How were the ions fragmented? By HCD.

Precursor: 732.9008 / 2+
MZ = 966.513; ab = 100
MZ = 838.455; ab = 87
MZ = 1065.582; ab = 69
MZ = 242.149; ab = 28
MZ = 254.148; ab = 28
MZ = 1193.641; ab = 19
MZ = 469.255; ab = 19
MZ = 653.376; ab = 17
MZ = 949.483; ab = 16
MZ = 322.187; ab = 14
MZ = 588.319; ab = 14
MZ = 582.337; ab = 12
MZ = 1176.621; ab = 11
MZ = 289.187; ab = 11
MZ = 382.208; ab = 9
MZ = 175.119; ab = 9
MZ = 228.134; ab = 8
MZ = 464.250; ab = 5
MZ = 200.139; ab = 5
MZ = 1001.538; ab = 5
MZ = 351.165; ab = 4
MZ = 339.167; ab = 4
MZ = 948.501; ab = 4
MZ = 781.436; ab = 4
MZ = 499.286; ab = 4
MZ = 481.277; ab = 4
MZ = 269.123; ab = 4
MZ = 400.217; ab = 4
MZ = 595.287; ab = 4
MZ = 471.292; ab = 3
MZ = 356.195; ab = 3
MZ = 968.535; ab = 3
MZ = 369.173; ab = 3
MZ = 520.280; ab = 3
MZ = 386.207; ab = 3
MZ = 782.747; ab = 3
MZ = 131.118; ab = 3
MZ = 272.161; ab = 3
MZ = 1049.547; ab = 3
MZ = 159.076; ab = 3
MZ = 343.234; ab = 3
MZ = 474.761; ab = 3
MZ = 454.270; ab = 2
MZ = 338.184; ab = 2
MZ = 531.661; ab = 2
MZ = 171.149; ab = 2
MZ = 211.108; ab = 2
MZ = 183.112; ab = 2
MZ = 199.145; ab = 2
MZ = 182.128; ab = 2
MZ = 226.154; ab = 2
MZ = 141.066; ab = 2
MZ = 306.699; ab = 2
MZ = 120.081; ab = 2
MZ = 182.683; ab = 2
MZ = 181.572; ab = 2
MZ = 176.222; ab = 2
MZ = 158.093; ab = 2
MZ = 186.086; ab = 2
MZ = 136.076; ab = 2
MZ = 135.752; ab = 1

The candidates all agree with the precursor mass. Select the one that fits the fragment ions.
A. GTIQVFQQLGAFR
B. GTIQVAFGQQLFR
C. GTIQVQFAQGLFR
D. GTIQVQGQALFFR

GTIQVQGQALFFR, candidate D. The b and y ion matches total 9 for A, 9 for B, 10 for C and 14 for D.

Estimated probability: 0.99
Explained peaks: 120.081 F immonium, 141.066 b2-H2O, 158.093 y1-NH3, 159.076 b2, 175.119 y1, 186.086 internal QG, 200.139 internal QV-CO, 228.134 internal QV, 242.149 internal IQ, 254.148 b3-H2O, 272.161 b3, 322.187 y2, 382.208 b4-H2O, 400.217 b4, 469.255 y3, 471.292 a5, 481.277 b5-H2O, 499.286 b5, 582.337 y4, 653.376 y5, 781.436 y6, 838.455 y7, 949.483 y8-NH3, 966.513 y8, 1065.582 y9, 1176.621 y10-NH3, 1193.641 y10